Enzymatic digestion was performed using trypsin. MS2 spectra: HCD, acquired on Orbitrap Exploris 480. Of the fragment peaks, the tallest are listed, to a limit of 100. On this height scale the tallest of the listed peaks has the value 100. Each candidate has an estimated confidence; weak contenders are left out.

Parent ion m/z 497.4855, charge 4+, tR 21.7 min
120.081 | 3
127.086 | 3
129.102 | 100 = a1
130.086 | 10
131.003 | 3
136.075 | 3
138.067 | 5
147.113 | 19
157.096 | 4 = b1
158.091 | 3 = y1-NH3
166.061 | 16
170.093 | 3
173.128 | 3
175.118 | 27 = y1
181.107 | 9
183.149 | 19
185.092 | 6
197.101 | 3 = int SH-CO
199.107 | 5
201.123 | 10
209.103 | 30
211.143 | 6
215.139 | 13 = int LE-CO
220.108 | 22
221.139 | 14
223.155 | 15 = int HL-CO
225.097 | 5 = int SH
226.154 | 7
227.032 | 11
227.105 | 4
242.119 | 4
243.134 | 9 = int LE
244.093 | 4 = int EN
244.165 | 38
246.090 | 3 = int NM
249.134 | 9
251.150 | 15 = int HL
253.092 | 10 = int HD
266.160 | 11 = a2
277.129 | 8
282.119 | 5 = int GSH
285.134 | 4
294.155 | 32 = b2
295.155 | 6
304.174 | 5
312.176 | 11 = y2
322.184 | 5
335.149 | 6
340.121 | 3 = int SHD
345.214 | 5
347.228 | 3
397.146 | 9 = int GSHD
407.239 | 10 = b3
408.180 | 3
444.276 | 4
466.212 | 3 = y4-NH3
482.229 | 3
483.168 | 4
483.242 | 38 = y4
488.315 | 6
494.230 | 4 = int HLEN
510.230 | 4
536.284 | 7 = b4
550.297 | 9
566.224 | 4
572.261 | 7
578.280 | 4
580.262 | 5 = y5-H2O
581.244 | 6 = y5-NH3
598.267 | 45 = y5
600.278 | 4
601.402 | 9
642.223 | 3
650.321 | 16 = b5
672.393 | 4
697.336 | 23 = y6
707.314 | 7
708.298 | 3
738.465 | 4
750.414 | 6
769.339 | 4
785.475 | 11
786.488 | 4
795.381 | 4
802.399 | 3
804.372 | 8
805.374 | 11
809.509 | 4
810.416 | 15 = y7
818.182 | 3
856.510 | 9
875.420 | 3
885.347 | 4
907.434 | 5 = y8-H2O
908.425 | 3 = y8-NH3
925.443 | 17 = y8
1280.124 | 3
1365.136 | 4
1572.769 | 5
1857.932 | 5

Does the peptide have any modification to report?
Yes. Reportable: carbamidomethylation on the N-terminus.

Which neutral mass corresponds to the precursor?
1985.913 Da [(m/z − 1.00728) × 4].

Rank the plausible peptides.
(+57.02)-VHLENMGSHDIVDGNHR [0.85]

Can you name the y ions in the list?
y1, y2, y4, y5, y6, y7 and y8.

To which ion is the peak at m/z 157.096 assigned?
The identity of the m/z 157.096 peak is b1: the first residue (V), charge 1+.

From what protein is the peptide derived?
Spectrin beta chain, erythrocytic (SPTB, P11277), residues 128 to 144 (not unique: other genes encoding it, 2).

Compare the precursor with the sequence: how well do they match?
The calculated value is m/z 497.4854, and the resulting error is +0.1 ppm.